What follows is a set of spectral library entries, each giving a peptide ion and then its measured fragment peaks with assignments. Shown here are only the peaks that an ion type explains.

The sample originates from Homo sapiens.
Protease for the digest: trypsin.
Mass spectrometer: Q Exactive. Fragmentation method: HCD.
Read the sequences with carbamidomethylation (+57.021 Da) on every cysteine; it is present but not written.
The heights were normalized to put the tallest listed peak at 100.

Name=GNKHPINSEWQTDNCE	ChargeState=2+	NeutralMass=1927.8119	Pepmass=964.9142
133.043;22 [C(cam) immonium]
159.091;37 [W immonium]
283.138;14 [b3-NH3]
290.079;28 [y2-H2O]
308.090;73 [y2]
325.187;15 [int. PIN]
331.123;18 [int. NSE]
419.214;100 [b4-H2O]
422.132;16 [y3]
437.225;19 [b4]
541.264;19 [int. PINSE]
647.366;18 [b6]
727.341;13 [int. PINSEW]
761.405;11 [b7]
977.474;22 [b9]
1163.558;19 [b10]
1291.614;15 [b11]
//
ID confidence: 0.99